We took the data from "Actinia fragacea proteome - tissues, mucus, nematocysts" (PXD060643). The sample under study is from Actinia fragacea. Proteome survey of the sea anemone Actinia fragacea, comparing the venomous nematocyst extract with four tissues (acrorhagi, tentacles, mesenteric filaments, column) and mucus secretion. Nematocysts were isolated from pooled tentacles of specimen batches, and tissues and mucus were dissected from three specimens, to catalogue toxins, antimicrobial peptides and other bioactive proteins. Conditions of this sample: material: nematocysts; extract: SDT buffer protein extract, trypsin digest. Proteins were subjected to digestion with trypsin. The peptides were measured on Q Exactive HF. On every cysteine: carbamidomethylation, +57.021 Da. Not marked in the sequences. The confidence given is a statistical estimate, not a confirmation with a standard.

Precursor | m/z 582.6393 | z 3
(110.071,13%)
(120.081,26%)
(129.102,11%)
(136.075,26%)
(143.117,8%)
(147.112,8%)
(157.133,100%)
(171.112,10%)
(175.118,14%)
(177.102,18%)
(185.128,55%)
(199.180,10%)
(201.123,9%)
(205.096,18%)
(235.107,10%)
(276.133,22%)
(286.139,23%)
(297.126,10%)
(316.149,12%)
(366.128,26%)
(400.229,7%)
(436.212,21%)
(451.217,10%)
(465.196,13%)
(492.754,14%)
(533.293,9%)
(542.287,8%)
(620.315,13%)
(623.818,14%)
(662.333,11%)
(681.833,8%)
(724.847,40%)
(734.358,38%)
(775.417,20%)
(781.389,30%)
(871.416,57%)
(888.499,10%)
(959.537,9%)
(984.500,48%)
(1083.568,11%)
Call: ALLSDYVLHNSNIMR (secure, 99%)
PTMs: none | Share of listed intensity explained: 69% | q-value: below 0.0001 | From protein: 26S proteasome non-ATPase regulatory subunit 2 (LOC116287649, A0A6P8HCE6) | Position in protein: 453-467 | Observed mass: 1744.896 Da
Assignments:
(110.071,13%) "imm(H)"
(120.081,26%) "none"
(129.102,11%) "none"
(136.075,26%) "imm(Y)"
(143.117,8%) "none"
(147.112,8%) "none"
(157.133,100%) "a2+"
(171.112,10%) "none"
(175.118,14%) "y1+"
(177.102,18%) "none"
(185.128,55%) "b2+"
(199.180,10%) "none"
(201.123,9%) "int. LS"
(205.096,18%) "none"
(235.107,10%) "none"
(276.133,22%) "none"
(286.139,23%) "none"
(297.126,10%) "none"
(316.149,12%) "int. LSD"
(366.128,26%) "int. SDY"
(400.229,7%) "none"
(436.212,21%) "y7++"
(451.217,10%) "none"
(465.196,13%) "int. SDYV"
(492.754,14%) "y8++"
(533.293,9%) "none"
(542.287,8%) "y9++"
(620.315,13%) "y5+"
(623.818,14%) "y10++"
(662.333,11%) "none"
(681.833,8%) "none"
(724.847,40%) "y12++"
(734.358,38%) "y6+"
(775.417,20%) "none"
(781.389,30%) "y13++"
(871.416,57%) "y7+"
(888.499,10%) "none"
(959.537,9%) "none"
(984.500,48%) "y8+"
(1083.568,11%) "y9+"